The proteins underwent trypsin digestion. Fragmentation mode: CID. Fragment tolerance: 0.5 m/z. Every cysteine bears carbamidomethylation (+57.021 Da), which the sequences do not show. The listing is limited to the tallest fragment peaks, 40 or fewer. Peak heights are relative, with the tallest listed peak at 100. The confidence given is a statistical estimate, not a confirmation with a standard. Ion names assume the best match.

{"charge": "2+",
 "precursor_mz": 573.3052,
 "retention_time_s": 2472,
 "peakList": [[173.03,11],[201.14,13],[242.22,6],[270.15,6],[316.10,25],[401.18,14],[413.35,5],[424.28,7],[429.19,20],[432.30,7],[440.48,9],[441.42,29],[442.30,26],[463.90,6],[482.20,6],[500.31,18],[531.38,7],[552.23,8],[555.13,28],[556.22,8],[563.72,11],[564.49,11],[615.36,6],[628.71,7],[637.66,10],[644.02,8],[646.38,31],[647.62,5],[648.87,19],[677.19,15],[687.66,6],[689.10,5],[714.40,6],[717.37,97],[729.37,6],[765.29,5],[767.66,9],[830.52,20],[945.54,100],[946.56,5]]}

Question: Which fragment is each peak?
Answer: 432.30: y4; 531.38: y5 +V; 646.38: y6 +D; 717.37: y7 +A; 830.52: y8 +I; 945.54: y9 +D; 201.14: b2 +SI; 316.10: b3 +D; 429.19: b4 +I; 500.31: b5 +A; 615.36: b6 +D; 714.40: b7 +V; 482.20: b5-H2O; 173.03: a2; 401.18: a4; 946.56: y9 isotope

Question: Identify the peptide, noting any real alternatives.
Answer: SIDIADVDIGK - 0.99

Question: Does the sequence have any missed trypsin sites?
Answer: None.

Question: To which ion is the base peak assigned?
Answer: The ion y9 gives the peak at m/z 945.54; it corresponds to the last 9 residues (DIADVDIGK), charge 1+.

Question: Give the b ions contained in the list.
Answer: b2, b3, b4, b5, b6 and b7.

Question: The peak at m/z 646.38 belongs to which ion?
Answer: At m/z 646.38: y6, corresponding to the last 6 residues (DVDIGK), charge 1+.